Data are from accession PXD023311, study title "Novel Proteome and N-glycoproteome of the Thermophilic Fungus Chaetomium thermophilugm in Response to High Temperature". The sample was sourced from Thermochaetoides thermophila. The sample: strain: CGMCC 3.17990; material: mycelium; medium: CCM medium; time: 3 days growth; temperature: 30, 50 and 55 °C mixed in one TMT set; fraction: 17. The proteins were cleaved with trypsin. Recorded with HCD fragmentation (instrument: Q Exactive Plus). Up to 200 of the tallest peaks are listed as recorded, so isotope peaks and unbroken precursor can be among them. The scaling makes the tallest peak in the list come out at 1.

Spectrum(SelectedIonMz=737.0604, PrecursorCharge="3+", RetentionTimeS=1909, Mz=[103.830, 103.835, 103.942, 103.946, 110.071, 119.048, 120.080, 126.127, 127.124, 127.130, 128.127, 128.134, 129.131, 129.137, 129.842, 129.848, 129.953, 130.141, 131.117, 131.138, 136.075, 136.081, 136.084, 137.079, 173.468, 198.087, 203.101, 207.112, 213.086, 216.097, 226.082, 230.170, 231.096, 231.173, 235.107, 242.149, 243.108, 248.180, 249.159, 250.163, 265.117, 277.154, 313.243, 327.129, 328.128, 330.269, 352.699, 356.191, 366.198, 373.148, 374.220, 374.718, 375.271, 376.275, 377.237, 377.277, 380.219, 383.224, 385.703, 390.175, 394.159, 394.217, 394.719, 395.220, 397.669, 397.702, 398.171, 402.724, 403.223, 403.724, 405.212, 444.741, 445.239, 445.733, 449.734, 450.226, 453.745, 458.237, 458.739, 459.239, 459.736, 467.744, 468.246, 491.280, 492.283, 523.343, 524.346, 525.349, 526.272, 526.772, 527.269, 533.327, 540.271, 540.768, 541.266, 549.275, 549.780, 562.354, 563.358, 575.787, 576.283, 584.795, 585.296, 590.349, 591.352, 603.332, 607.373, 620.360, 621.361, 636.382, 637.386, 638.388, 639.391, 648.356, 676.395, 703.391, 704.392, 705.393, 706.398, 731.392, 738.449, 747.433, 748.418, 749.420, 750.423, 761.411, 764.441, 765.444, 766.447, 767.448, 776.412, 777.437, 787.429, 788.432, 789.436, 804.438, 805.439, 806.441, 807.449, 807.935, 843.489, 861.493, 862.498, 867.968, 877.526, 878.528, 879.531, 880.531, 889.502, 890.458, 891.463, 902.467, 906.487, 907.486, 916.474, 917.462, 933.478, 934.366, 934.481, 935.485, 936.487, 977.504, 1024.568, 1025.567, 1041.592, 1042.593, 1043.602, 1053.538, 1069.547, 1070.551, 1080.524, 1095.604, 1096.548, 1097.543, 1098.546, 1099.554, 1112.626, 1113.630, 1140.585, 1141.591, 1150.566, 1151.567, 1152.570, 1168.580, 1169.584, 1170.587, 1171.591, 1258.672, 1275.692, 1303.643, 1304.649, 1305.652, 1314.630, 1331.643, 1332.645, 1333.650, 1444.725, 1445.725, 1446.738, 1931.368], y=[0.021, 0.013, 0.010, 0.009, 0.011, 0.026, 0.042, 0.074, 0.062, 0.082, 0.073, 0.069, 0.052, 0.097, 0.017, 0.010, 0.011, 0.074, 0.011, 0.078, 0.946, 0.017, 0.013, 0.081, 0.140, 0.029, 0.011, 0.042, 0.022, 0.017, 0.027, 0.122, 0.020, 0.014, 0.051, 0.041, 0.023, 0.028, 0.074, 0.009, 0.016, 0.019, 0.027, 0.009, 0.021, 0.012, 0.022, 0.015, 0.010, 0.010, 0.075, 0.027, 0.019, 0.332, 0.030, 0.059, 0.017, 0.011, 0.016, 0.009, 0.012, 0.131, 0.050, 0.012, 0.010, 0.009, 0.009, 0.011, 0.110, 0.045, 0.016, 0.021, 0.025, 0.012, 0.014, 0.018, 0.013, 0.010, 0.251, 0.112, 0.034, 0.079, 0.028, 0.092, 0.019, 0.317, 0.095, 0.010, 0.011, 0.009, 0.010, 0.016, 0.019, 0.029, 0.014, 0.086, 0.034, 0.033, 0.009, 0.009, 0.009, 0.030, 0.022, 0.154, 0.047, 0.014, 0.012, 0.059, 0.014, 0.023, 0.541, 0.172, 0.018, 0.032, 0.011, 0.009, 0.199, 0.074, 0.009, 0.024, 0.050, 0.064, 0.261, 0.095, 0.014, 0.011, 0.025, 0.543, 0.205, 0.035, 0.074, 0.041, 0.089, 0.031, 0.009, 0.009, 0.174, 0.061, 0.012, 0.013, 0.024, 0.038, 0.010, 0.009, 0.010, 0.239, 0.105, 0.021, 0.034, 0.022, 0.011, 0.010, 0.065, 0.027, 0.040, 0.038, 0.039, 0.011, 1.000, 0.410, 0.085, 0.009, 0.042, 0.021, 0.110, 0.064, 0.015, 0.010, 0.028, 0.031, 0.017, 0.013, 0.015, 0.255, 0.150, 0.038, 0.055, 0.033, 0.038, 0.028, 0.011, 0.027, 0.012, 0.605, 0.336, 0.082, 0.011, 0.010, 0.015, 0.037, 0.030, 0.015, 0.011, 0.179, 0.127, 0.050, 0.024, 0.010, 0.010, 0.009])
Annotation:
b6	934.481
imm Y	136.075
b8	1168.580
y4	765.444
y3	637.386
b6 isotope	935.485
b8 isotope	1169.584
y1	376.275
y2	523.343
y4-NH3	748.418
b7	1097.543
y5	878.528
y4 isotope	766.447
b4	704.392
b9	1331.643
b5	805.439
y3 isotope	638.388
b3	590.349
b7 isotope	1098.546
b9 isotope	1332.645
whole tag	230.170
y6	1041.592
y5 isotope	879.531
tag reporter	129.137
y2 isotope	524.346
y4-NH3 isotope	749.420
b2	491.280
b5-H2O	787.429
b6 2nd isotope	936.487
b8 2nd isotope	1170.587
tag reporter	127.130
imm Y isotope	137.079
tag reporter	131.138
tag reporter	130.141
tag reporter	126.127
b4 isotope	705.393
internal YI-CO	249.159
tag reporter	128.127
tag reporter	128.134
a6	906.487
y4-H2O	747.433
y6 isotope	1042.593
tag reporter	127.124
b5 isotope	806.441
y3-NH3	620.360
y1 isotope	377.277
y7	1112.626
tag reporter	129.131
internal YA	235.107
b9 2nd isotope	1333.650
b3 isotope	591.352
imm F	120.080
y6-NH3	1024.568
internal YA-CO	207.112
internal IQ	242.149
b6-H2O	916.474
b7 2nd isotope	1099.554
b6-NH3	917.462
y5-NH3	861.493
a8	1140.585
a9	1303.643
y4 2nd isotope	767.448
y7 isotope	1113.630
a3	562.354
a7 isotope	1070.551
b5-H2O isotope	788.432
a9 isotope	1304.649
b1	377.237
internal NT-H2O	198.087
a7	1069.547
a8 isotope	1141.591
a6 isotope	907.486
b10	1444.725
internal QN	243.108
internal TE-H2O	213.086
y5 2nd isotope	880.531
y6-NH3 isotope	1025.567
internal TE	231.096
b2 isotope	492.283
internal YI	277.154
y3 2nd isotope	639.391
internal NT	216.097
b7-NH3	1080.524
internal YIQ	405.212
a9 2nd isotope	1305.652
internal IQN	356.191
y8	1275.692
y6 2nd isotope	1043.602
whole tag isotope	231.173
y4-NH3 2nd isotope	750.423
y3-NH3 isotope	621.361
y7-NH3	1095.604
b5 2nd isotope	807.449
internal TEY	394.159
b8-H2O	1150.566
a4	676.395
y4++	383.224
b8 3rd isotope	1171.591
internal TE-CO	203.101
y2 2nd isotope	525.349
b10 2nd isotope	1446.738
b10 isotope	1445.725
y5-NH3 isotope	862.498
y8-NH3	1258.672
b5-H2O 2nd isotope	789.436
a3 isotope	563.358
internal QNF	390.175
b4 2nd isotope	706.398
internal YAY	398.171
internal YI-CO isotope	250.163
Proposed peptide: (tmt)-FNVNTEYAYIQNFK(tmt)
Reliability: very high
Close rivals: none close
Modified residues: a TMT 6/10/11-plex tag on the N-terminus and a TMT 6/10/11-plex tag on K14 | Elemental formula: C98[13C]8H155N21[15N]2O28 | Calculated mass: 2208.1621 Da | Mass error: -1.2 ppm | Order not fixed by the main ion series: none